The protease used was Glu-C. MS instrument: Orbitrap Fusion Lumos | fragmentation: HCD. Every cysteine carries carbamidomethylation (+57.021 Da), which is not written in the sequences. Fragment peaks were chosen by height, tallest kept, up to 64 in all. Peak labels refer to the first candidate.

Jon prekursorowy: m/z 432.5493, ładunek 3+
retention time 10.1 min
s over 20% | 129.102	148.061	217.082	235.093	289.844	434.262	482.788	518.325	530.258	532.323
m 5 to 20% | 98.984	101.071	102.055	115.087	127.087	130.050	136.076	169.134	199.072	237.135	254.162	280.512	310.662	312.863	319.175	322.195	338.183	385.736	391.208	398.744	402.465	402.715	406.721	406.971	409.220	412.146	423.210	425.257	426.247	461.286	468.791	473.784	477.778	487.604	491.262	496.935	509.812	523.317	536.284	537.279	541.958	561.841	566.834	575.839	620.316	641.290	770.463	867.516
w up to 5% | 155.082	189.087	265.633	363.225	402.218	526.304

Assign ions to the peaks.
y1 = 148.061 | y4 = 530.258 | y4^2 = 265.633 | b2 = 237.135 | b3 = 338.183 | b4 = 409.220 | b5 = 537.279 | y1-18 = 130.050 | y5-17 = 641.290 | b4-18 = 391.208 | b6-18 = 620.316 | b6-18^2 = 310.662 | imm(Q) = 101.071 | imm(E) = 102.055

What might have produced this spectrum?
VHTAQTQPREE
Est. probability: 0.99

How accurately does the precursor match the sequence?
The calculated m/z is 432.5495, so the error is -0.4 ppm.